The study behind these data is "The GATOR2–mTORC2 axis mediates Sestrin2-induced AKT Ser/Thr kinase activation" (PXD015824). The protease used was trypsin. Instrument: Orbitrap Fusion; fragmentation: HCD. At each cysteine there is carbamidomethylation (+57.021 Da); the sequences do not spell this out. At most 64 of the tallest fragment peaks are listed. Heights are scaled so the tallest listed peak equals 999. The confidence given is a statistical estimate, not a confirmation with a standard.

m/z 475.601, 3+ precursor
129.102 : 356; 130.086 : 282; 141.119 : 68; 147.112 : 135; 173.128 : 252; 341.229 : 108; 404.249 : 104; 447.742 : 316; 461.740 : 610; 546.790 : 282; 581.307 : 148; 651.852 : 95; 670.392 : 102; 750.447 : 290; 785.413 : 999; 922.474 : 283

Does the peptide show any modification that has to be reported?
No reportable modification.

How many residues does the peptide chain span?
13 residues in total.

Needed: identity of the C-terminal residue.
The residue is lysine (K).

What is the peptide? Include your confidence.
RLAISEDHVASVK
Confidence: 0.99
Close rivals: -

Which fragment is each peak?
147.112 = y1; 404.249 = y4; 341.229 = b3; 670.392 = b6; 785.413 = b7; 922.474 = b8; 461.740 = b8^2; 546.790 = b10^2; 129.102 = y1-H2O; 130.086 = y1-NH3; 581.307 = b11-H2O^2